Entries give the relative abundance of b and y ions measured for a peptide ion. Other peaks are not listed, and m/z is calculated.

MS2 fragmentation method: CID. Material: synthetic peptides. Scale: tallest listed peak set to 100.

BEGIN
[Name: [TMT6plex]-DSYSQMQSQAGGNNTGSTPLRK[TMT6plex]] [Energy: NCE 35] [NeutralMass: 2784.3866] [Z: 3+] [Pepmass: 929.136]
345.1971  39 (b1+)
371.7605  13 (y4++)
376.2757  33 (y1+)
422.2843  7 (y5++)
432.2292  22 (b2+)
494.3111  17 (y7++)
532.3768  9 (y2+)
544.8349  20 (y8++)
595.2925  37 (b3+)
601.8564  15 (y9++)
645.4609  7 (y3+)
658.8778  22 (y10++)
682.3245  30 (b4+)
687.3885  24 (y11++)
715.8993  65 (y12++)
742.5137  50 (y4+)
751.4178  43 (y13++)
810.3831  100 (b5+)
843.5613  17 (y5+)
930.5934  4 (y6+)
941.4236  50 (b6+)
987.6149  39 (y7+)
988.5127  39 (y17++)
1052.5420  13 (y18++)
1069.4822  76 (b7+)
1088.6625  24 (y8+)
1096.0580  35 (y19++)
1156.5142  30 (b8+)
1177.5896  15 (y20++)
1202.7054  17 (y9+)
1205.5664  22 (b21++)
1221.1057  72 (y21++)
1284.5728  39 (b9+)
1316.7484  59 (y10+)
1355.6099  35 (b10+)
1373.7699  13 (y11+)
1412.6313  15 (b11+)
1430.7913  35 (y12+)
1469.6528  11 (b12+)
1501.8284  26 (y13+)
1583.6958  11 (b13+)
1629.8870  4 (y14+)
1697.7386  7 (b14+)
1716.9191  9 (y15+)
1798.7864  4 (b15+)
1844.9777  2 (y16+)
1942.8398  2 (b17+)
END

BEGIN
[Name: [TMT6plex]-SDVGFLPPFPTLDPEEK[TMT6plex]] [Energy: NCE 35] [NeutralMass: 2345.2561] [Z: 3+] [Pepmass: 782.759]
366.2105  13 (y4++)
376.2757  6 (y1+)
423.7239  3 (y5++)
505.3183  7 (y2+)
579.3162  34 (y8++)
588.3190  6 (b4+)
634.3609  4 (y3+)
652.8504  4 (y9++)
701.3768  1 (y10++)
731.4137  28 (y4+)
735.3875  8 (b5+)
749.9032  85 (y11++)
806.4452  4 (y12++)
846.4406  16 (y5+)
848.4716  100 (b6+)
908.4902  2 (y14++)
958.0244  1 (y15++)
959.5247  4 (y6+)
1060.5724  1 (y7+)
1157.6251  14 (y8+)
1189.6455  23 (b9+)
1401.7463  1 (y10+)
1498.7991  1 (y11+)
1500.8300  1 (b12+)
1615.8569  5 (b13+)
END

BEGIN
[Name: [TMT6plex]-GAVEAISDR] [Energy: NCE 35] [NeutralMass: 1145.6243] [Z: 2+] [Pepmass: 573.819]
175.1190  24 (y1+)
287.1917  6 (b1+)
290.1459  2 (y2+)
358.2288  15 (b2+)
377.1779  4 (y3+)
457.2972  19 (b3+)
490.2620  4 (y4+)
561.2991  48 (y5+)
586.3398  47 (b4+)
657.3769  47 (b5+)
690.3417  11 (y6+)
770.4610  47 (b6+)
789.4101  11 (y7+)
857.4930  13 (b7+)
860.4472  6 (y8+)
972.5200  100 (b8+)
END

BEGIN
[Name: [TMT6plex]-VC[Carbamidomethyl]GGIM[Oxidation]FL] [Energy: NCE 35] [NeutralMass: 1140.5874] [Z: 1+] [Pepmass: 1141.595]
329.2386  1 (b1+)
426.2057  1 (y3+)
489.2693  8 (b2+)
546.2907  4 (b3+)
603.3122  14 (b4+)
653.3327  1 (y6+)
716.3962  38 (b5+)
813.3633  8 (y7+)
863.4316  23 (b6+)
1010.5001  100 (b7+)
END

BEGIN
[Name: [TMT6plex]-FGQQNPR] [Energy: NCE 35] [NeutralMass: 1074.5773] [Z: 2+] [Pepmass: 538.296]
175.1190  11 (y1+)
272.1717  22 (y2+)
350.1803  4 (y6++)
377.2386  22 (b1+)
386.2146  6 (y3+)
434.2601  14 (b2+)
514.2732  13 (y4+)
562.3187  21 (b3+)
642.3318  7 (y5+)
690.3773  31 (b4+)
699.3533  48 (y6+)
804.4202  100 (b5+)
901.4730  13 (b6+)
END